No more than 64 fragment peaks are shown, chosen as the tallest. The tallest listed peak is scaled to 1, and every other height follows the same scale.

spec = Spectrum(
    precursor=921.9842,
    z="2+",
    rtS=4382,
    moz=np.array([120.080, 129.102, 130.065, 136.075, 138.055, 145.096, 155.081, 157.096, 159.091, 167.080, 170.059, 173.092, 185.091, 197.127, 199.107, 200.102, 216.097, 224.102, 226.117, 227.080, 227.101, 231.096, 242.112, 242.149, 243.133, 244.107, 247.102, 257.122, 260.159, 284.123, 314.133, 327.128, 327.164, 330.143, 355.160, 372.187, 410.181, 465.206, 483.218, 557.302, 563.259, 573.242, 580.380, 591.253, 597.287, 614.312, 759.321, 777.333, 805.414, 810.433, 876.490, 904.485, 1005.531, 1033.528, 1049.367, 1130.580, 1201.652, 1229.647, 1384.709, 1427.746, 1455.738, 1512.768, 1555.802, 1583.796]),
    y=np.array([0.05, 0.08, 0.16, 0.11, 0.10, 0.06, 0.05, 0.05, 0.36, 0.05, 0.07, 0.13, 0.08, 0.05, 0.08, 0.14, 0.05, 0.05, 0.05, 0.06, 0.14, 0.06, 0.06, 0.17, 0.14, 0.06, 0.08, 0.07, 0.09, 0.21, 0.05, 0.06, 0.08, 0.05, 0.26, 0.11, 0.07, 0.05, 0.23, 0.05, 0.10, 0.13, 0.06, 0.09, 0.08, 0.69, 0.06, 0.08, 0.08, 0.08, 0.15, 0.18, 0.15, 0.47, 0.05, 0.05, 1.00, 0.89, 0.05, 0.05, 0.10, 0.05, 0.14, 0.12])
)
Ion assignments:
260.159,y2+
614.312,y6+
810.433,y8+
557.302,b5+
805.414,b7+
904.485,b8+
1033.528,b9+
1130.580,b10+
1229.647,b11+
1455.738,b13+
1512.768,b14+
1583.796,b15+
242.149,y2-H2O+
243.133,y2-NH3+
597.287,y6-NH3+
876.490,a8+
1005.531,a9+
1201.652,a11+
1427.746,a13+
1555.802,a15+
257.122,int. GAQ
284.123,int. PEG
355.160,int. PEGA
483.218,int. PEGAQ
120.080,imm. F
Suggested sequence: RLTGEFTVEPVPEGAQL, high, 99%
Elemental formula: C82H131N21O27; Error: +0.8 ppm; Protein match: Basement membrane-specific heparan sulfate proteoglycan core protein (HSPG2, P98160); Taxon: Homo sapiens

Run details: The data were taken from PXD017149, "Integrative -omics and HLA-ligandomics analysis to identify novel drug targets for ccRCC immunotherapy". The sample was obtained from Homo sapiens. Sample conditions: material: tumor tissue; clinical group: clear cell renal cell carcinoma; extract: HLA class II peptides (Tü39 and L243 immunoprecipitation). Digestion: none; peptides measured without protease treatment. Instrument: LTQ Orbitrap; fragmentation: HCD.